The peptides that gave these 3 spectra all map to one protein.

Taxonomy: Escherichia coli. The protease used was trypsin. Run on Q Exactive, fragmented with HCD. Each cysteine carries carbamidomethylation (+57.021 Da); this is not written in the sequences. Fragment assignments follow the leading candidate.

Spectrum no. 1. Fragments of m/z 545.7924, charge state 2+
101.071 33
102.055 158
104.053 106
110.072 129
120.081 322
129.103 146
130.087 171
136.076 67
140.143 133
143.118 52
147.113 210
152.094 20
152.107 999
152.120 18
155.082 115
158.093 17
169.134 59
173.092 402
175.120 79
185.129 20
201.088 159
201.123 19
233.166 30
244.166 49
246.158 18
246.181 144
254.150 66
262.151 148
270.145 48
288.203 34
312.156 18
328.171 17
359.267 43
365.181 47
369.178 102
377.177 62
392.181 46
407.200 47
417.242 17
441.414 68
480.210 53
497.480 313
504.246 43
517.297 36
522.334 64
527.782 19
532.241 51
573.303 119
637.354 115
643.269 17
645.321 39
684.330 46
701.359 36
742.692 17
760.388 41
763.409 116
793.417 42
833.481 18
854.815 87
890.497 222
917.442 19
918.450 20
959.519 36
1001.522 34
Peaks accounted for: imm(E) 102.055, y1-18 129.103, y1-17 130.087, imm(Y) 136.076, y1 147.113, a2 173.092, b2 201.088, y2 246.181, y3 359.267, int GK[+68.0262]D 369.178, int DYI 392.181, y6^2 417.242, y4 522.334, int GK[+68.0262]DY 532.241, y5 637.354, y6 833.481, y7 890.497, y8-18 1001.522
Best match: AEGK[+68.0262]DYIVK
Confidence in the match: 0.99

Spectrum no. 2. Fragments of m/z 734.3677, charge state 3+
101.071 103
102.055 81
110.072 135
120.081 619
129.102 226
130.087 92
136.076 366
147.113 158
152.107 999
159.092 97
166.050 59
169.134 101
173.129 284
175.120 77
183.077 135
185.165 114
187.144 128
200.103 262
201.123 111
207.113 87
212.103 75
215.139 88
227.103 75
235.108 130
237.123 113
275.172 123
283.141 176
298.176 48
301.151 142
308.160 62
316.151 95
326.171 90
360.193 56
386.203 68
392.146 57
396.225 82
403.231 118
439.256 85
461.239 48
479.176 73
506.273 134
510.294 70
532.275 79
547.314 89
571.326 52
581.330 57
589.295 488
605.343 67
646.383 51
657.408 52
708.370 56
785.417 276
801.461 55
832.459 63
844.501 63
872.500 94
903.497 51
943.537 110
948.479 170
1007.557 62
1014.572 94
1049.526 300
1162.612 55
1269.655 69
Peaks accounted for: imm(Q) 101.071, imm(E) 102.055, imm(F) 120.081, y1-18 129.102, y1-17 130.087, imm(Y) 136.076, y1 147.113, b2-17 183.077, int TI-28 187.144, b2 200.103, y2-17 201.123, int SF-28 207.113, int TI 215.139, int SF 235.108, y3 275.172, b3-18 283.141, b3 301.151, int YK[+68.0262] 360.193, y4-17 386.203, int FED 392.146, b4-18 396.225, y4 403.231, int TYK[+68.0262] 461.239, int SFED 479.176, y5 532.275, y6 589.295, y7 785.417, y8 948.479, y9 1049.526, y10 1162.612
Best match: AQTISFEDFITYK[+68.0262]GEQGAK
Confidence in the match: 0.90

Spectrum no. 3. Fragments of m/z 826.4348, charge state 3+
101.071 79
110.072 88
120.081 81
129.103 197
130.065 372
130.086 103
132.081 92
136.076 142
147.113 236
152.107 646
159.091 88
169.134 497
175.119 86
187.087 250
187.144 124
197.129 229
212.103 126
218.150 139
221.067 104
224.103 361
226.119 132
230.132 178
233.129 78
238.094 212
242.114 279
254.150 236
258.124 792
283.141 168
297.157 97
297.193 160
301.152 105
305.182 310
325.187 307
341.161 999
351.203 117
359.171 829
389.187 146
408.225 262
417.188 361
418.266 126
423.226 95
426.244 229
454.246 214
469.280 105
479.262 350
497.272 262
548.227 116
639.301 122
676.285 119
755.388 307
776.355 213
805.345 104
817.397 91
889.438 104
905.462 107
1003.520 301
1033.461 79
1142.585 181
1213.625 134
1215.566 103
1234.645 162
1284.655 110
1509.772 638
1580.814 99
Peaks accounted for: imm(Q) 101.071, imm(H) 110.072, imm(F) 120.081, y1-18 129.103, y1-17 130.086, y1 147.113, imm(W) 159.091, int PV-28 169.134, int PV 197.129, int PQ 226.119, a2 230.132, int GK[+68.0262] 254.150, b2 258.124, int APQ 297.157, int GATA 301.152, int AGK[+68.0262] 325.187, b3-18 341.161, b3 359.171, y3 423.226, b4-18 454.246, int PVGATA 497.272, y5 639.301, y13^2 755.388, y6 776.355, y7 889.438, y17^2 905.462, y19^2 1003.520, y9 1142.585, y10 1213.625, y11 1284.655, y13 1509.772, y14 1580.814
Best match: AWTIPVGATAPQAAGK[+68.0262]IHTDFEK
Confidence in the match: 0.99

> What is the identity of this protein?
Ribosome-binding ATPase YchF (ychF, P0ABU3).

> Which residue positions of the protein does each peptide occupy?
AWTIPVGATAPQAAGKIHTDFEK (292-314), AQTISFEDFITYKGEQGAK (319-337), AEGKDYIVK (344-352).

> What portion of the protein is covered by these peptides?
The protein has 363 residues and they cover 51 of them (14%).